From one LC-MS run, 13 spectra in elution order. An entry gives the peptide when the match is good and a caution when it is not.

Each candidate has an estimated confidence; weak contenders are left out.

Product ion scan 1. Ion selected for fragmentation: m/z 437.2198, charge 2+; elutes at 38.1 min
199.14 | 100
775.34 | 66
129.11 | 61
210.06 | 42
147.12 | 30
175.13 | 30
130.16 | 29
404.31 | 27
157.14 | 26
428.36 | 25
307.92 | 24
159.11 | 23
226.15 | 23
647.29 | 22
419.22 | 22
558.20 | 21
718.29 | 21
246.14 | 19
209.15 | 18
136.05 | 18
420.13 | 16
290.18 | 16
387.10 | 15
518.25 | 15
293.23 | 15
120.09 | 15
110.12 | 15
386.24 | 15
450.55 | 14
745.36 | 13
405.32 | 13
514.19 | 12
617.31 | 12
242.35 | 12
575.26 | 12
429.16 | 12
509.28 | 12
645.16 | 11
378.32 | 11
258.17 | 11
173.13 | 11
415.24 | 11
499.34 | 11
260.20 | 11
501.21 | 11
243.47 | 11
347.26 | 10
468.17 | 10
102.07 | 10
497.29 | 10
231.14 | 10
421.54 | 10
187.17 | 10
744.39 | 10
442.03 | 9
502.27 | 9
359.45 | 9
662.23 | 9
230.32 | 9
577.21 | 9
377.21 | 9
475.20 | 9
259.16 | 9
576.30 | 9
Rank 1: no peptide assigned

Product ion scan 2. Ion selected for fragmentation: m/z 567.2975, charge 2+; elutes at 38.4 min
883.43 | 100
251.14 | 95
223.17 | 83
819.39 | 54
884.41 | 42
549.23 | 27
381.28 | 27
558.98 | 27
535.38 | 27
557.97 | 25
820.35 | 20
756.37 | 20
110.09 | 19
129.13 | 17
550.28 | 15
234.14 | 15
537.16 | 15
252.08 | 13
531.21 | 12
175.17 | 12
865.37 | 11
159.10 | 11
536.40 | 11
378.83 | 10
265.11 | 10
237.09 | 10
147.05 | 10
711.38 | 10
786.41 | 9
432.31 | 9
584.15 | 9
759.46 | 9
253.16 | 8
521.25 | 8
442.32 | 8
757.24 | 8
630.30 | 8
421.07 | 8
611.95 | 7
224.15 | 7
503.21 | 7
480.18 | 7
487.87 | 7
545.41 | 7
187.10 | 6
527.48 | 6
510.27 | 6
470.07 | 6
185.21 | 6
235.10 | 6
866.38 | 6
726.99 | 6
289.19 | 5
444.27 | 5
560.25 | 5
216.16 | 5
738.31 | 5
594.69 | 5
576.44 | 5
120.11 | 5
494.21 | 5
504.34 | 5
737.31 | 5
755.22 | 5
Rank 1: HLPNLQM[Oxidation]HK (probable)
Calculated monoisotopic mass: 1132.5811 Da
Precursor error: -0.6 ppm
Annotation: 147.05: y1, 786.41: y6, 883.43: y7, 442.32: y7^2+, 251.14: b2, 129.13: y1-H2O, 444.27: b4-H2O, 223.17: a2, 884.41: y7 13C

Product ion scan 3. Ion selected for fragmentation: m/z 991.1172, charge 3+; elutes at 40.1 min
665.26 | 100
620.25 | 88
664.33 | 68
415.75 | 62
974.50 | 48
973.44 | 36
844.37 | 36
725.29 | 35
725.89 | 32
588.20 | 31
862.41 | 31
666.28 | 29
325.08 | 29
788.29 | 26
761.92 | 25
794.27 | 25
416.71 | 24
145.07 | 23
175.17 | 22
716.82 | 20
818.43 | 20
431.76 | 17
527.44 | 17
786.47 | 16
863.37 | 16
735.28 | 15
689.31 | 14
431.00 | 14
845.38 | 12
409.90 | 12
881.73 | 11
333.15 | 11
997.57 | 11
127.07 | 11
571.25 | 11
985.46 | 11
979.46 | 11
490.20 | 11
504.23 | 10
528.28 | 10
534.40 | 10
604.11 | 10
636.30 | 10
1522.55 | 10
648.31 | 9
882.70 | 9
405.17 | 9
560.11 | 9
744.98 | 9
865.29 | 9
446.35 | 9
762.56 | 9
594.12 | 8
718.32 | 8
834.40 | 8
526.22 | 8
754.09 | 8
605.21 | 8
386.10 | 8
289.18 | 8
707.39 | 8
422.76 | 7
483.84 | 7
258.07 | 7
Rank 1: RPTTAHPTPC[Carbamidomethyl]QSDPSETENAEPHQQR (probable)
Calculated monoisotopic mass: 2970.3275 Da
Precursor error: +0.8 ppm
Protein match: SPOC domain-containing protein 1 (Spocd1, B1ASB6)
Annotation: 175.17: y1, 431.00: y3, 665.26: y5, 794.27: y6, 865.29: y7, 979.46: y8, 490.20: y8^2+, 1522.55: y13, 761.92: y13^2+, 527.44: b5, 664.33: b6, 862.41: b8, 431.76: b8^2+, 560.11: b10^2+, 725.29: b13^2+, 483.84: b13^3+, 881.73: b16^2+, 588.20: b16^3+, 648.31: y5-NH3, 844.37: b8-H2O, 422.76: b8-H2O^2+, 636.30: a6, 834.40: a8, 333.15: y5^2+ or b6^2+, 985.46: prec-H2O^3+, 666.28: y5 13C, 845.38: b8-H2O 13C, 863.37: b8 13C

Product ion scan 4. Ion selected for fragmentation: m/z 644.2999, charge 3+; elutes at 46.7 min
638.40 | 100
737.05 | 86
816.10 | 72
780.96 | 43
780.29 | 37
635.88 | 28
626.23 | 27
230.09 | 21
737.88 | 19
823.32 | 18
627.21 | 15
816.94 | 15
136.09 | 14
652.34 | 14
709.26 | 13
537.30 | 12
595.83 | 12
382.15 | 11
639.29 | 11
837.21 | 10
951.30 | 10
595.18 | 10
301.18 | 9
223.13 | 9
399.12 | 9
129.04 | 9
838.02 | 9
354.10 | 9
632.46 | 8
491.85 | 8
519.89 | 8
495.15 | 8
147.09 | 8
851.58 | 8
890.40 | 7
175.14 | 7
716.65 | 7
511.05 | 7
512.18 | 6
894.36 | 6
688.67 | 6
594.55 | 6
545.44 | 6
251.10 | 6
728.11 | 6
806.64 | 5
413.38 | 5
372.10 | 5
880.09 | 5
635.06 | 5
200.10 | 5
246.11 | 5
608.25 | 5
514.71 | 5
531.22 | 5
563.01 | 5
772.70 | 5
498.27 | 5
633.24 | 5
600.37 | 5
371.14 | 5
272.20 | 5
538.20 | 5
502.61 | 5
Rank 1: DGGAASPATEGRGGSEIEGGR (confident)
Calculated monoisotopic mass: 1929.8777 Da
Precursor error: +0.1 ppm
Protein match: CLIP-associating protein 1 (Clasp1, Q80TV8)
Annotation: 175.14: y1, 531.22: y5, 737.05: y15^2+, 491.85: y15^3+, 780.29: y16^2+, 816.10: y17^2+, 851.58: y18^2+, 880.09: y19^2+, 230.09: b3, 301.18: b4, 372.10: b5, 272.20: y3-NH3, 354.10: b5-H2O, 638.40: prec-H2O^3+

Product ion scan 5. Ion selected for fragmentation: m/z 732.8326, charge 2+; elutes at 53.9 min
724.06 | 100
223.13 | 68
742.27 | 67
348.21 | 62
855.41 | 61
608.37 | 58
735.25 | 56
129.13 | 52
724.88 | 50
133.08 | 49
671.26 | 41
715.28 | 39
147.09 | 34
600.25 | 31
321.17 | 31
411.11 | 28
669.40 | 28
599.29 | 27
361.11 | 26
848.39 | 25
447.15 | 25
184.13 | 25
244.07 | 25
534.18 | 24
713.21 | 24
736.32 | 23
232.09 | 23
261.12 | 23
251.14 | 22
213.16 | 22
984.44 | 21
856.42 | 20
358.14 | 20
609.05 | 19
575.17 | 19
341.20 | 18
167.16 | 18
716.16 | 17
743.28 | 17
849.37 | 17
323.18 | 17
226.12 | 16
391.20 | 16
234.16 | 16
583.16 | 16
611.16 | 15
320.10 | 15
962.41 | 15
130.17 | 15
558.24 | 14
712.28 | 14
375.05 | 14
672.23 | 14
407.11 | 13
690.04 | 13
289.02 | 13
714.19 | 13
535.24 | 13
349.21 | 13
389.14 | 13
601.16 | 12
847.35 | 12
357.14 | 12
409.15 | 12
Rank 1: QMDQNLC[Carbamidomethyl]QVSNK (confident)
Calculated monoisotopic mass: 1463.6497 Da
Precursor error: +0.6 ppm
Protein match: A-kinase anchor protein 13 (Akap13, E9Q394)
Annotation: 147.09: y1, 261.12: y2, 348.21: y3, 447.15: y4, 575.17: y5, 735.25: y6, 848.39: y7, 962.41: y8, 375.05: b3, 129.13: y1-H2O, 244.07: y2-NH3, 558.24: y5-NH3, 357.14: b3-H2O, 358.14: b3-NH3, 599.29: b5-H2O, 600.25: b5-NH3, 712.28: b6-H2O, 713.21: b6-NH3, 232.09: a2, 724.06: prec-H2O^2+, 601.16: b5-NH3 13C, 714.19: b6-NH3 13C, 736.32: y6 13C, 849.37: y7 13C

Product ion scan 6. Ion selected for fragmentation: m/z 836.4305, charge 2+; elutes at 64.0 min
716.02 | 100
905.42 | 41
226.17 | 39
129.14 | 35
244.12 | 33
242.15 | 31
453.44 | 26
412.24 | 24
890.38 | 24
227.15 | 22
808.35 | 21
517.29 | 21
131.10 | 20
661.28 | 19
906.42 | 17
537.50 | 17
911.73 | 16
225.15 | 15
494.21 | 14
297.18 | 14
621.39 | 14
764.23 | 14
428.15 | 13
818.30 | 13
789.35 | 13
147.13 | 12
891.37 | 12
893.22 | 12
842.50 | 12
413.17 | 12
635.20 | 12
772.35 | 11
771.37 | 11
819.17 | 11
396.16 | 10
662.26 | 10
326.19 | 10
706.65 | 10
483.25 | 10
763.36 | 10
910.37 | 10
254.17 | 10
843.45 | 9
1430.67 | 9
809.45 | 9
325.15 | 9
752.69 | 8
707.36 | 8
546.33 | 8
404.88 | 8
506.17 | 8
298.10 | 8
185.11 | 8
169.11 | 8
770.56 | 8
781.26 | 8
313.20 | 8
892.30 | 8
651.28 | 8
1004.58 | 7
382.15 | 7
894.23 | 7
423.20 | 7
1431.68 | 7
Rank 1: IQPSGADLTQGSPSSVK (probable)
Calculated monoisotopic mass: 1670.8475 Da
Precursor error: -0.6 ppm
Protein match: MORC family CW-type zinc finger protein 1 (Morc1, Q9WVL5)
Annotation: 147.13: y1, 517.29: y5, 661.28: y7, 789.35: y8, 890.38: y9, 1430.67: y15, 716.02: y15^2+, 242.15: b2, 483.25: b5, 129.14: y1-H2O, 772.35: y8-NH3, 225.15: b2-NH3, 651.28: b7-H2O, 662.26: y7 13C, 891.37: y9 13C, 1431.68: y15 13C

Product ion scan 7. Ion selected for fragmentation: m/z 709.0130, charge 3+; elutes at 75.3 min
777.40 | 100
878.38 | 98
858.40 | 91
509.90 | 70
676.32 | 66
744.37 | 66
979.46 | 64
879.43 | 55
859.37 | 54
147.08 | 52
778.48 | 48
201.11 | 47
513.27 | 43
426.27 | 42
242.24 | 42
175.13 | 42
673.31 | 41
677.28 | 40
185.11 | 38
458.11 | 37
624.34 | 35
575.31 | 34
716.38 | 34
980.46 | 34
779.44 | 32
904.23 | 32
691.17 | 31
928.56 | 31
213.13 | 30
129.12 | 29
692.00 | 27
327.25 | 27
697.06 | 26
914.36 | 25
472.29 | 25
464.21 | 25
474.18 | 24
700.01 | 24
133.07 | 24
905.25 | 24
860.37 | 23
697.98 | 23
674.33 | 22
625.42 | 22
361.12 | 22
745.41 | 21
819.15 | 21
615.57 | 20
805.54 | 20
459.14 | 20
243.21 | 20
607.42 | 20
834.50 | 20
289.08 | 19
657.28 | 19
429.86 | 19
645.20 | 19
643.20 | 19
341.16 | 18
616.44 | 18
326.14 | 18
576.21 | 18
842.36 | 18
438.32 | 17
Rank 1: RVGLSC[Carbamidomethyl]ANC[Carbamidomethyl]QTTTTTLWR (confident)
Calculated monoisotopic mass: 2124.0204 Da
Precursor error: -1.5 ppm
Protein match: Transcription factor GATA-4 (Gata4, Q08369)
Annotation: 175.13: y1, 361.12: y2, 474.18: y3, 575.31: y4, 676.32: y5, 777.40: y6, 878.38: y7, 979.46: y8, 691.17: y11^2+, 426.27: b4, 513.27: b5, 673.31: b6, 744.37: b7, 858.40: b8, 429.86: b8^2+, 509.90: b9^2+, 624.34: b11^2+, 129.12: a1, 674.33: b6 13C, 745.41: b7 13C, 778.48: y6 13C, 859.37: b8 13C, 879.43: y7 13C, 980.46: y8 13C

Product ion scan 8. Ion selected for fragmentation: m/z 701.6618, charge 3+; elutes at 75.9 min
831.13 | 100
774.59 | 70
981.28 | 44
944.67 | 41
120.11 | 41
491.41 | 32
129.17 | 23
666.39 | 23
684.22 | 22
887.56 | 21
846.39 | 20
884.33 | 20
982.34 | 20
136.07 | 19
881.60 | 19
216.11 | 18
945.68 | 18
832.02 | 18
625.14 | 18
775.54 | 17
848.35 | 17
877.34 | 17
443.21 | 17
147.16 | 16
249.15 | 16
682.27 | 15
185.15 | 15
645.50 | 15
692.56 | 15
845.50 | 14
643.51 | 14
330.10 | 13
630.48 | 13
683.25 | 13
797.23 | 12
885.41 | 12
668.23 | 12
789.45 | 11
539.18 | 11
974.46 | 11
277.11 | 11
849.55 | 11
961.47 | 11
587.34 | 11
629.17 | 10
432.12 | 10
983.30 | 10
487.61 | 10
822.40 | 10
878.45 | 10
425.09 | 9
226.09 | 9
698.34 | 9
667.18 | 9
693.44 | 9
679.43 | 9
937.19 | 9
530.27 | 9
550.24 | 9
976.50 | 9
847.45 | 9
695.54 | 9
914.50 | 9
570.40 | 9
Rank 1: no reliable match

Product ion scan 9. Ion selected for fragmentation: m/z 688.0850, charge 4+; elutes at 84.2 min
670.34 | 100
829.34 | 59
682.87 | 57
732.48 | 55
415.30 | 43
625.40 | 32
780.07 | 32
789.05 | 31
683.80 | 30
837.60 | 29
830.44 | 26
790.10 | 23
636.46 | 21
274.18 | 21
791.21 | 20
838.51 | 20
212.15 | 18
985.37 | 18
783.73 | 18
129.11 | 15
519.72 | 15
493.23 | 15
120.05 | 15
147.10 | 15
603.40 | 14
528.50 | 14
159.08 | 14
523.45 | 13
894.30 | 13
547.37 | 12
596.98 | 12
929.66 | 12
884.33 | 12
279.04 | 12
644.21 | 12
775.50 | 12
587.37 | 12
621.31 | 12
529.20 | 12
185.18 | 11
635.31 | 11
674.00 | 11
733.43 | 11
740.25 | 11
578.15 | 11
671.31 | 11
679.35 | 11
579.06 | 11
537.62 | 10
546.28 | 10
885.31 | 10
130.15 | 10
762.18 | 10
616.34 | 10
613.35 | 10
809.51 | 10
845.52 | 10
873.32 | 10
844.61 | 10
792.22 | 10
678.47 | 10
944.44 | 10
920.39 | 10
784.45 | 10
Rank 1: VGEAFHASSTSVLVDGFTDPSNNKNR (probable)
Calculated monoisotopic mass: 2748.3103 Da
Precursor error: +0.2 ppm
Protein match: Mothers against decapentaplegic homolog 1 (Smad1, P70340)
Annotation: 829.34: y7, 415.30: y7^2+, 944.44: y8, 523.45: y9^2+, 596.98: y10^2+, 625.40: y11^2+, 682.87: y12^2+, 789.05: y14^2+, 587.37: b12^2+, 644.21: b13^2+, 129.11: a2, 732.48: y6 or y13^2+, 120.05: F immonium, 830.44: y7 13C

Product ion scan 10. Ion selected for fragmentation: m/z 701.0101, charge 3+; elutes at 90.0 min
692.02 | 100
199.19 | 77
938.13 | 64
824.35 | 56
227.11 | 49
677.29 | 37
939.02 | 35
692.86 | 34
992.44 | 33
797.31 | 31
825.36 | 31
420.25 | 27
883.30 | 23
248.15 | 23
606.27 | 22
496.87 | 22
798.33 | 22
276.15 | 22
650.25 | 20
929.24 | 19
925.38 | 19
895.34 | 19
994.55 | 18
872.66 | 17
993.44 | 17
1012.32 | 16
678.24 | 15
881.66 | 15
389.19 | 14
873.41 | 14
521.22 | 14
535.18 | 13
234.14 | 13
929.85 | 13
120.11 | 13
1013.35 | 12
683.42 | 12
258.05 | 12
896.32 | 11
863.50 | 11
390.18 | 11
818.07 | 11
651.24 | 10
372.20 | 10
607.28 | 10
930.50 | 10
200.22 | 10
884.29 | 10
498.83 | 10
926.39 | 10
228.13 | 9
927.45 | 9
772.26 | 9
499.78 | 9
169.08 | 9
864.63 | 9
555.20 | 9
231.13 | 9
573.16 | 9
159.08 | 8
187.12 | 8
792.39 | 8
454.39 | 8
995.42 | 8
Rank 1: ILLQDHTC[Carbamidomethyl]QPAFAADWSK (confident)
Calculated monoisotopic mass: 2100.0099 Da
Precursor error: -0.7 ppm
Protein match: Piwi-like protein 4 (Piwil4, Q8CGT6)
Annotation: 234.14: y2, 420.25: y3, 535.18: y4, 606.27: y5, 677.29: y6, 824.35: y7, 895.34: y8, 992.44: y9, 496.87: y9^2+, 881.66: y15^2+, 938.13: y16^2+, 994.55: y17^2+, 227.11: b2, 555.20: b9^2+, 925.38: b16-H2O^2+, 199.19: a2, 120.11: F immonium, 159.08: W immonium, 607.28: y5 13C, 678.24: y6 13C, 825.36: y7 13C, 896.32: y8 13C, 993.44: y9 13C

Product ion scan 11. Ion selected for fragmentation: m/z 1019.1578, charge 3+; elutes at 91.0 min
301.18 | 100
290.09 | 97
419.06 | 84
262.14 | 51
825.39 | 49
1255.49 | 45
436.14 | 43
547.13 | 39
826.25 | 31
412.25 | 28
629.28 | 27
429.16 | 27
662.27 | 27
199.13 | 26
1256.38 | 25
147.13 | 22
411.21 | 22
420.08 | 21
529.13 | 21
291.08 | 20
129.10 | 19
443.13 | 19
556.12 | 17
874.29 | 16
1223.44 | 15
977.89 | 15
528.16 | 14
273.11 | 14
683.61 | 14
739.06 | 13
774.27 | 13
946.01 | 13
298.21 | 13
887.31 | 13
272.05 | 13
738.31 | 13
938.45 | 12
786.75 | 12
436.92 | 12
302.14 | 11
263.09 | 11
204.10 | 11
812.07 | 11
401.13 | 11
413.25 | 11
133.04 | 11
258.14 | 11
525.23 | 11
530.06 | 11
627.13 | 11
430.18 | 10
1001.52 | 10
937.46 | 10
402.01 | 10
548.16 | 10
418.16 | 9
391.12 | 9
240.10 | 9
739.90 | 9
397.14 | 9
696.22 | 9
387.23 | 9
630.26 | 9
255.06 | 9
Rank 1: C[Carbamidomethyl]EEQPTEDIAM[Oxidation]IEQPSKDIPVTVQPGK (confident)
Calculated monoisotopic mass: 3054.4526 Da
Precursor error: -0.3 ppm
Annotation: 147.13: y1, 204.10: y2, 301.18: y3, 429.16: y4, 528.16: y5, 629.28: y6, 825.39: y8, 938.45: y9, 683.61: y13^2+, 812.07: y15^2+, 290.09: b2, 419.06: b3, 547.13: b4, 874.29: b7, 129.10: y1-H2O, 411.21: y4-H2O, 272.05: b2-H2O, 401.13: b3-H2O, 529.13: b4-H2O, 627.13: b5-NH3, 133.04: a1, 262.14: a2, 391.12: a3, 1255.49: y23^2+ or b22-H2O^2+, 420.08: b3 13C, 430.18: y4 13C, 548.16: b4 13C, 630.26: y6 13C, 826.25: y8 13C

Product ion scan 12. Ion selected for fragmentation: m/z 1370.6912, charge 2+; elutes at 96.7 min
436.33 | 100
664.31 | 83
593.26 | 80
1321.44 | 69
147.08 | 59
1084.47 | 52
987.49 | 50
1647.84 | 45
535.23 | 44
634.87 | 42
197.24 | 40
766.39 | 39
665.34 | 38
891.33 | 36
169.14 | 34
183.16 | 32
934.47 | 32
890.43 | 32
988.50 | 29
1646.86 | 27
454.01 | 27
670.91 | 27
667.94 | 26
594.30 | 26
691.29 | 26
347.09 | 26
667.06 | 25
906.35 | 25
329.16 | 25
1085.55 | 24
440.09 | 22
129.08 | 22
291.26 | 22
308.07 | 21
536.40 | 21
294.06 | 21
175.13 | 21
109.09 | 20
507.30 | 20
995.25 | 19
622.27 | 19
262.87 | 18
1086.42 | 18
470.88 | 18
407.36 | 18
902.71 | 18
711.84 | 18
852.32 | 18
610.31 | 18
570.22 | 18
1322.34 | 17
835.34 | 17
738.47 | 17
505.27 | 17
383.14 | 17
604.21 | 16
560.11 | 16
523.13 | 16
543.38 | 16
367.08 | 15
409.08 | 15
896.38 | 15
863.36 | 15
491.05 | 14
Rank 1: VPPLQSSGPAC[Carbamidomethyl]PTPAPVPPPEAPSSFR (confident)
Calculated monoisotopic mass: 2739.3690 Da
Precursor error: -0.4 ppm
Protein match: Proline-, glutamic acid- and leucine-rich protein 1 (Pelp1, Q9DBD5)
Annotation: 175.13: y1, 409.08: y3, 593.26: y5, 664.31: y6, 890.43: y8, 987.49: y9, 1084.47: y10, 1646.86: y16, 1321.44: y26^2+, 197.24: b2, 294.06: b3, 407.36: b4, 535.23: b5, 622.27: b6, 766.39: b8, 863.36: b9, 934.47: b10, 604.21: b6-H2O, 691.29: b7-H2O, 169.14: a2, 507.30: a5, 738.47: a8, 536.40: b5 13C, 665.34: y6 13C, 988.50: y9 13C, 1085.55: y10 13C

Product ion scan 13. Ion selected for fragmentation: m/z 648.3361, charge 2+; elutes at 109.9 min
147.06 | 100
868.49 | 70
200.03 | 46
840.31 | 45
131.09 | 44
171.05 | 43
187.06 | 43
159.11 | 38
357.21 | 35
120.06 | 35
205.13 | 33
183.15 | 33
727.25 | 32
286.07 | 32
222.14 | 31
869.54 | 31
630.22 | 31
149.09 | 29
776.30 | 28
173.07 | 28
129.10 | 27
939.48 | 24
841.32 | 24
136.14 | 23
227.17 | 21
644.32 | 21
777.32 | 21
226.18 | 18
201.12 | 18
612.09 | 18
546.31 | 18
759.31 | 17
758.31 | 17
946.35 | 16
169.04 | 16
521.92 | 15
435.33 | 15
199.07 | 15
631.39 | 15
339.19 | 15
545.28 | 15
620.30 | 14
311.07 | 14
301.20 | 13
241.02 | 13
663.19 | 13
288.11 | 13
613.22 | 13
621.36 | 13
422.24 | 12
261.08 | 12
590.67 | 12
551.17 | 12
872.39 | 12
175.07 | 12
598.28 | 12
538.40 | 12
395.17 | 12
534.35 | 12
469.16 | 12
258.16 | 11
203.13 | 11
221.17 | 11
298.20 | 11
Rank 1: SVVAVLEEFM[Oxidation]R (confident)
Calculated monoisotopic mass: 1294.6591 Da
Precursor error: -1.1 ppm
Annotation: 175.07: y1, 469.16: y3, 598.28: y4, 727.25: y5, 840.31: y6, 939.48: y7, 187.06: b2, 286.07: b3, 357.21: b4, 169.04: b2-H2O, 339.19: b4-H2O, 159.11: a2, 258.16: a3, 120.06: F immonium, 841.32: y6 13C

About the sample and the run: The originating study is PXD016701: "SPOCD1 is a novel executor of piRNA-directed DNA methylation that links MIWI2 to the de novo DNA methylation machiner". Sample: Mus musculus. Experimental condition: material: foetal testis; time: embryonic day 16.5; genotype: Spocd1 HA-tagged (Spocd1HA/+); treatment: benzonase; extract: anti-HA immunoprecipitation. The peptides result from digestion with trypsin. The mass spectrometer used was Orbitrap Fusion Lumos, with HCD as the fragmentation method. Fragment tolerance: 0.5 m/z.